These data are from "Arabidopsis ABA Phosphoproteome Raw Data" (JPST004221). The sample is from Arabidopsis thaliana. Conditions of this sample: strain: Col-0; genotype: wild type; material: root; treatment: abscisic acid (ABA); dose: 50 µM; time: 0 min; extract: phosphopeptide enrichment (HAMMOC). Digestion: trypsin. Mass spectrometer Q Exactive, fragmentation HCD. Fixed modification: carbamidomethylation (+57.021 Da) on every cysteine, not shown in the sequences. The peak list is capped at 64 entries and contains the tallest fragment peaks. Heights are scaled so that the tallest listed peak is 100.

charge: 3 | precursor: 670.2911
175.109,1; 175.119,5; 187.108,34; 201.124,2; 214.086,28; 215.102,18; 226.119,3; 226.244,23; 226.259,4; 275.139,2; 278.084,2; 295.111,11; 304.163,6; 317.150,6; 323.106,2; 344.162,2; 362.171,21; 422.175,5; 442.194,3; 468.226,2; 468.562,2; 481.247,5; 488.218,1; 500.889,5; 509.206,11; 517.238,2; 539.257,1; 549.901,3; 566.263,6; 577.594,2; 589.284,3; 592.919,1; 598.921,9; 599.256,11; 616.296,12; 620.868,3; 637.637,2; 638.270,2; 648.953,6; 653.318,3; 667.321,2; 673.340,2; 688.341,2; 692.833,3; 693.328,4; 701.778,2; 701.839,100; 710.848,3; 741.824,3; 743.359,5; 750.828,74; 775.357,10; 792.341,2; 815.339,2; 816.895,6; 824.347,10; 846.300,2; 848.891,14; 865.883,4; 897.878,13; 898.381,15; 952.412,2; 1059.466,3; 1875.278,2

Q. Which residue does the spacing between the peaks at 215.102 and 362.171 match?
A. The two peaks differ by 147.069; this matches phenylalanine (F), residue mass 147.068.

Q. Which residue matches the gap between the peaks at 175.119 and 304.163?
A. That is a gap of 129.044, so it matches glutamate (E) (residue mass 129.043).

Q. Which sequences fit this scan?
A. DVFM[Oxidation]PQTDEVFGRS[Phospho]ER, 98%

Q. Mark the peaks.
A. 175.119 = y1; 304.163 = y2; 1059.466 = y8; 638.270 = y10²⁺; 750.828 = y12²⁺; 824.347 = y13²⁺; 549.901 = y13³⁺; 897.878 = y14²⁺; 598.921 = y14³⁺; 215.102 = b2; 362.171 = b3; 509.206 = b4; 481.247 = y8-H3PO4²⁺; 589.284 = y10-H3PO4²⁺; 653.318 = y11-H3PO4²⁺; 701.839 = y12-H3PO4²⁺; 741.824 = y12-H2O²⁺; 775.357 = y13-H3PO4²⁺; 815.339 = y13-H2O²⁺; 848.891 = y14-H3PO4²⁺; 865.883 = y14-CH4SO²⁺; 344.162 = b3-H2O; 187.108 = a2; 648.953 = prec-CH4SO³⁺; 226.119 = internal-PQ; 295.111 = internal-FM[Oxidation]; 442.194 = internal-PQTD; 599.256 = y14³⁺ M+1; 898.381 = y14²⁺ M+1